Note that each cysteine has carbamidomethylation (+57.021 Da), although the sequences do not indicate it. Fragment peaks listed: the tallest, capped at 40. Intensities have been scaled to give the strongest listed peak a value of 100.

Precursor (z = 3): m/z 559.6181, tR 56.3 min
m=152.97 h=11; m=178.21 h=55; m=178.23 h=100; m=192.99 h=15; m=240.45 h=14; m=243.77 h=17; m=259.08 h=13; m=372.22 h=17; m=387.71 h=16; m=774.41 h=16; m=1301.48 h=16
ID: K(gg)VEGNFNPFASPQK
How sure: tentative, 60%
Not ruled out: none of these [tentative, 40%]
Neutral mass: 1675.832 Da
Matched peaks: 372.22 y3 | 774.41 y7 | 387.71 y7++

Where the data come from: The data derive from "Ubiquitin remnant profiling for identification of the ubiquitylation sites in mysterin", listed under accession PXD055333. Taxon: Homo sapiens. Experimental condition: strain: HEK293T; material: cells; extract: K-ε-GG ubiquitin remnant peptide enrichment. Digestion enzyme: trypsin. For these measurements the instrument was Orbitrap Fusion Lumos and fragmentation was done by HCD.